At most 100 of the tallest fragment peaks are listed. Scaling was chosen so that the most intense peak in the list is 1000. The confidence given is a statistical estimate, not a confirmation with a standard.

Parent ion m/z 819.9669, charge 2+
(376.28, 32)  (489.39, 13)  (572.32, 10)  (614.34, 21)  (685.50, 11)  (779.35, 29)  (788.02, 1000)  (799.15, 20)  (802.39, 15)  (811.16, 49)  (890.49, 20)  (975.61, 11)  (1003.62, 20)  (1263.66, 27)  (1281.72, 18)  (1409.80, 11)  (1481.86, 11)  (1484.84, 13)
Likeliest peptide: [TMT6plex]-QGAQFEIM[Oxidation]LK[TMT6plex]
Confidence: 90%
Modified residues: a TMT 6/10/11-plex tag on the N-terminus, oxidation on M8 and a TMT 6/10/11-plex tag on K10
Share of listed intensity explained: 15%
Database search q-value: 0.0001
Protein match: Splicing factor, suppressor of white-apricot homolog (SFSWAP, Q12872)
Location: 222-231
Matched peaks:
376.28  y1+
489.39  y2+
1281.72  y9+
614.34  b4+
890.49  b6+
1003.62  b7+
1263.66  b9+
811.16  prec-H2O++

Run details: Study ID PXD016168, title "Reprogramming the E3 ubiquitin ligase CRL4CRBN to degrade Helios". Material from Homo sapiens was analysed. Recorded for this sample: run type: fraction series; strain: Jurkat; material: cells; health: T-cell acute lymphoblastic leukemia cell line; time: 4 hours; tmt channels: vehicle (DMSO) x3, ALV1 1 µM, ALV2 1 µM; fraction: 11. Peptides were generated by digestion with trypsin. How were the spectra acquired? On Orbitrap Fusion Lumos, using CID. Low-resolution MS/MS; allow 0.5 m/z on fragment masses.